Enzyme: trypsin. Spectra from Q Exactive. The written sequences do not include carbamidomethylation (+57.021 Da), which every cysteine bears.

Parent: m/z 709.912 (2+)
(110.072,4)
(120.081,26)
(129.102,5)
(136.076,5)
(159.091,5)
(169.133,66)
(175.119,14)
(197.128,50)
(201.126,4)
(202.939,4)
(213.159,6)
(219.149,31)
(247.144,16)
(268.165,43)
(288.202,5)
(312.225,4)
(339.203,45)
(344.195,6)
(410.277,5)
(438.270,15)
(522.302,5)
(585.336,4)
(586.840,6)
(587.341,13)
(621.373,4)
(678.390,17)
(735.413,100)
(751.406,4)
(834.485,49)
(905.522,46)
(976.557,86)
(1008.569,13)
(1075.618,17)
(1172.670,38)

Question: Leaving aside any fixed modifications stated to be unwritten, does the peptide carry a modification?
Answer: None.

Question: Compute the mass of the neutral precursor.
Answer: Result 1417.809 Da; calc: (m/z − 1.00728) × 2.

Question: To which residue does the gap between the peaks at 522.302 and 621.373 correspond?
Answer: Measured gap 99.071 versus residue mass 99.068: a match to valine (V).

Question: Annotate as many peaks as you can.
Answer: 175.119 [y(1)+] | 288.202 [y(2)+] | 522.302 [y(4)+] | 621.373 [y(5)+] | 678.390 [y(6)+] | 735.413 [y(7)+] | 834.485 [y(8)+] | 905.522 [y(9)+] | 976.557 [y(10)+] | 1075.618 [y(11)+] | 1172.670 [y(12)+] | 586.840 [y(12)++] | 247.144 [b(2)+] | 344.195 [b(3)+] | 585.336 [b(6)+] | 219.149 [a(2)+] | 169.133 [int PV-CO] | 197.128 [int PV] | 268.165 [int PVA] | 339.203 [int PVAA] | 438.270 [int PVAAV] | 120.081 [imm F] | 136.076 [imm Y]

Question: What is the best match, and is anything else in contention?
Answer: VFPVAAVGGVAYLR
Match confidence: 99%

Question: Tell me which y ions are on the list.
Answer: y1, y2, y4, y5, y6, y7, y8, y9, y10, y11 and y12.

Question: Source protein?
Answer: Keto-hydroxyglutarate-aldolase/keto-deoxy-phosphogluconate aldolase (RAM_39665, A0A9R0P519), residues 131 to 144.

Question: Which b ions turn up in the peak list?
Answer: b2, b3 and b6.

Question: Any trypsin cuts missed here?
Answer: None present.